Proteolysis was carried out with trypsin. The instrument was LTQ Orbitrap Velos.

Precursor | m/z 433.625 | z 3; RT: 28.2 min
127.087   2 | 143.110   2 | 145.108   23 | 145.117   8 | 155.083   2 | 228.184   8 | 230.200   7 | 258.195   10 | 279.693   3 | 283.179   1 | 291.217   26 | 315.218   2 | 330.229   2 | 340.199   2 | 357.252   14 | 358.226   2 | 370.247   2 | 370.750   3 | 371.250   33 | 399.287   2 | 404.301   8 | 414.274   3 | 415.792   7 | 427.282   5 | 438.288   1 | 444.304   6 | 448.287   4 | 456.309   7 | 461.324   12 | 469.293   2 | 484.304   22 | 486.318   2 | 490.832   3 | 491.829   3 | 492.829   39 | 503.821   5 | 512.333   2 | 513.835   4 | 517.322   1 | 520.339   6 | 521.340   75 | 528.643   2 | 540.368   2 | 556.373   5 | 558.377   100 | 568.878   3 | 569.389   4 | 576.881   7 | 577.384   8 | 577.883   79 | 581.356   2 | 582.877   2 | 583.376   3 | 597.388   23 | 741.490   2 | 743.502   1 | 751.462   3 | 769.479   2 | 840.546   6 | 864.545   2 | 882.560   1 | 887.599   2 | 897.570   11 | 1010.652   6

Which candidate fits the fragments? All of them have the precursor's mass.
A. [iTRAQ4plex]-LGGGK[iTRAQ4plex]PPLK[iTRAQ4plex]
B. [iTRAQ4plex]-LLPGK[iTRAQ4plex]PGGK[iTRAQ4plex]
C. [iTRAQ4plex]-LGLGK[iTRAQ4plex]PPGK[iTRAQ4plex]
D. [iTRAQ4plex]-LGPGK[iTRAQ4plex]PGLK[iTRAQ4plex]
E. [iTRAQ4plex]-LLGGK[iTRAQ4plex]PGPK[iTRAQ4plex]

D
b and y ions matched to peaks: 7 for A, 3 for B, 5 for C, 16 for D and 3 for E.

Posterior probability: 0.99
Fragment ions:
  127.087 int. GP-CO
  155.083 int. GP
  230.200 a1
  258.195 b1
  279.693 y4 2+
  291.217 y1
  315.218 b2
  330.229 int. GK[iTRAQ4plex]
  371.250 b5 2+
  404.301 y2
  415.792 y5 2+
  427.282 int. PGK[iTRAQ4plex]
  444.304 y6 2+
  448.287 b7 2+
  461.324 y3
  469.293 b4
  484.304 int. GPGK[iTRAQ4plex]
  492.829 y7 2+
  521.340 y8 2+
  540.368 y4-H2O
  558.377 y4
  581.356 int. PGK[iTRAQ4plex]PG
  741.490 b5
  887.599 y6